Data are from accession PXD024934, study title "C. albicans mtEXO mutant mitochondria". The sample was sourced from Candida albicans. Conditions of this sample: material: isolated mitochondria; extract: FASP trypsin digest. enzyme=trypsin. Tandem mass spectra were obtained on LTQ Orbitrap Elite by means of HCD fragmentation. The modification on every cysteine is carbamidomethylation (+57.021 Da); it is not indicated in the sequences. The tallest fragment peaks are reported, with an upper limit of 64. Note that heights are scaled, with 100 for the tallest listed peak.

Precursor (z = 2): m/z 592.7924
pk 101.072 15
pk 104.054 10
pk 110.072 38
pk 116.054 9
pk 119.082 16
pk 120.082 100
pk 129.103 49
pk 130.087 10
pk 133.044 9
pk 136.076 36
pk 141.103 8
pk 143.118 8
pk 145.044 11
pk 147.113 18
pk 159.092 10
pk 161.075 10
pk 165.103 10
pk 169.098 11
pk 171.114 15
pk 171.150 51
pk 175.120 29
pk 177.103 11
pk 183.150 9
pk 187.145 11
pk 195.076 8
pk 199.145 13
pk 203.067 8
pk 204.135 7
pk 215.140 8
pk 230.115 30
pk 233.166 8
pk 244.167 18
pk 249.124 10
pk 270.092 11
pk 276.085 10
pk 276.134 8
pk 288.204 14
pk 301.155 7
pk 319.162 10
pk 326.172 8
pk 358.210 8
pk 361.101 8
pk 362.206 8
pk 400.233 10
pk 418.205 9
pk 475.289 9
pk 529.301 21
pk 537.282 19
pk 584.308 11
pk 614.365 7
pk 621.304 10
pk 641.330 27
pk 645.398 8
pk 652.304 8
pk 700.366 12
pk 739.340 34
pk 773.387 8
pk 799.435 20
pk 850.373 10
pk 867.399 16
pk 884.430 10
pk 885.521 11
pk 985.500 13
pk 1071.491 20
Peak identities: 101.072 -> Imm-Q, 120.082 -> Imm-F, 143.118 -> a2, 171.114 -> b2, 175.120 -> y1, 537.282 -> y4, 652.304 -> y5, 739.340 -> y6, 850.373 -> y7-NH3, 867.399 -> y7, 1071.491 -> y9
Interpretation: IGFQSDSFQR, 99%
Modifications: none; Calculated mass: 1183.5622 Da; Error: +6.8 ppm; Bonds covered: 7 of 9; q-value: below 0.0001; Organism: Candida albicans; Neutral mass: 1183.570 Da; Order not shown by the fragments: S7-Q9
Probably co-isolated: VVDGLGNPIDGK [z=2] - 147.113 -> y1, 199.145 -> b2, 204.135 -> y2, 319.162 -> y3, 529.301 -> y5, 700.366 -> y7, 985.500 -> y10